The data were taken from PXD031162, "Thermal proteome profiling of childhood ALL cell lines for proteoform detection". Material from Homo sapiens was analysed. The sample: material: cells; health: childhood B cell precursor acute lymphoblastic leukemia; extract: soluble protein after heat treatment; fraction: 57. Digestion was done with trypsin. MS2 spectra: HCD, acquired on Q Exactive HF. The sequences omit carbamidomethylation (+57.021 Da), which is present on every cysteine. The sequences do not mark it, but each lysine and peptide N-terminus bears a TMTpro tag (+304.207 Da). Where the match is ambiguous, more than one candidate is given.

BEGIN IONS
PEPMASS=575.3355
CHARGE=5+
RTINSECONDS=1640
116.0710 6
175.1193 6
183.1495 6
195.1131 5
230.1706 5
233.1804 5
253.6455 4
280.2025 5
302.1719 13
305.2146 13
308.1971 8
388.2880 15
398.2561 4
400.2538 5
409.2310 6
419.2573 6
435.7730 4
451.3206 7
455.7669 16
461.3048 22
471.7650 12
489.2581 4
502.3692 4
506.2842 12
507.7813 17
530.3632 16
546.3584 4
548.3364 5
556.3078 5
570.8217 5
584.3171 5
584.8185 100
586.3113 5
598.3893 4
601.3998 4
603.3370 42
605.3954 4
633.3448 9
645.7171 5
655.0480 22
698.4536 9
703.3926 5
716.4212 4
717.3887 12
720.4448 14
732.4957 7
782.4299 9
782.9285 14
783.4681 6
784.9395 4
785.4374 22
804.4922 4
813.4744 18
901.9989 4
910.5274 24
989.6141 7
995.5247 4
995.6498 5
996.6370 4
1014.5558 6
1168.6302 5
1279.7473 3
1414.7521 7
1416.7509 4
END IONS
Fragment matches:
* 175.1193 = y1
* 409.2310 = y3
* 506.2842 = y4
* 253.6455 = y4^2+
* 603.3370 = y5
* 302.1719 = y5^2+
* 716.4212 = y6
* 813.4744 = y7
* 910.5274 = y8
* 455.7669 = y8^2+
* 720.4448 = y10^2+
* 804.4922 = y12^2+
* 1014.5558 = b6
* 507.7813 = b6^2+
* 556.3078 = b7^2+
* 1168.6302 = b8
* 584.8185 = b8^2+
* 633.3448 = b9^2+
* 717.3887 = b11^2+
* 655.0480 = b13^3+
* 489.2581 = y4-NH3
* 586.3113 = y5-NH3
* 1416.7509 = b11-NH3
* 195.1131 = internal PP
* 308.1971 = internal PPL
* 502.3692 = internal PK-CO
* 530.3632 = internal PK
* 601.3998 = internal APK
* 698.4536 = internal PAPK
* 305.2146 = tag ion
Assignment: RPPETEPGPPAPKPPLPPPHR
ID confidence: 99%
Modifications: only the fixed ones
Precursor mass error: +1.5 ppm
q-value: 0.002
Precursor neutral mass: 2871.641 Da
Order not fixed by the main ion series: R1-E6, P10-A11, P12-K13, P19-H20